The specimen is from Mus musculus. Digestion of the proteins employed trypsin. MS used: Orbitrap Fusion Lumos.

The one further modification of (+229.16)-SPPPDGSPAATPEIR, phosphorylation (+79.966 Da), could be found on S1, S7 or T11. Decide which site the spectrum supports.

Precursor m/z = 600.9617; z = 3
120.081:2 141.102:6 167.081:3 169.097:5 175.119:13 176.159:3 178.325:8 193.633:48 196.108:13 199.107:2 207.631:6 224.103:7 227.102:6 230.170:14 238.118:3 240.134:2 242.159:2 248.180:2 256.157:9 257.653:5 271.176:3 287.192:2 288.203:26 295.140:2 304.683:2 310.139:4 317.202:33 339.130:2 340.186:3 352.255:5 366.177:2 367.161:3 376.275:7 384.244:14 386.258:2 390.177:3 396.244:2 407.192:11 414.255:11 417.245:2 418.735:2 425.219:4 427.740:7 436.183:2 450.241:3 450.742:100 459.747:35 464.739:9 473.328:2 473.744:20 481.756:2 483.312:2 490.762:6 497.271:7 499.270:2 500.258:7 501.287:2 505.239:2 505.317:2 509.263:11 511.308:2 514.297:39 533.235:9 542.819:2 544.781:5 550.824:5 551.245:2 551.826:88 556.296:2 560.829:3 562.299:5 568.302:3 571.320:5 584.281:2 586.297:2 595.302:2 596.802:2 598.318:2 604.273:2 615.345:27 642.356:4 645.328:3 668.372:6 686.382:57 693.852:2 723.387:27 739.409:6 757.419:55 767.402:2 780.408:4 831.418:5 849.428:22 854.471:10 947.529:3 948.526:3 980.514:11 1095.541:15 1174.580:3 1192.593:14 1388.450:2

So it is S7: (+229.16)-SPPPDGS(+79.97)PAATPEIR. y5 at 615.345, y6 at 686.382 and y7 at 757.419 can be explained by S7 but not by T11. Compatible with b1 at 317.202, b2 at 414.255 and b5 at 723.387: S7. Not compatible: S1.

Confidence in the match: 99%
What each peak is:
141.102 PA-CO internal
169.097 PA internal
175.119 y1
199.107 TP internal
227.102 PE internal
230.170 cleaved tag
240.134 PAA internal
257.653 y4²⁺
271.176 y2-NH3
288.203 y2
310.139 PPD internal
317.202 b1
340.186 PEI internal
367.161 PPDG internal
386.258 a2
396.244 b2-H2O
407.192 PPPD internal
414.255 b2
417.245 y3
418.735 y8-H2O²⁺
427.740 y8²⁺
483.312 a3
490.762 y10-H3PO4²⁺
497.271 y4-NH3
511.308 b3
514.297 y4
568.302 p-H3PO4³⁺
596.802 y12-H3PO4²⁺
598.318 y5-NH3
615.345 y5
645.328 y13-H3PO4²⁺
668.372 y6-H2O
686.382 y6
693.852 y14-H3PO4²⁺
723.387 b5
739.409 y7-H2O
757.419 y7
780.408 b6
849.428 b7-H3PO4
854.471 y8
980.514 y10-H3PO4
1095.541 y11-H3PO4
1192.593 y12-H3PO4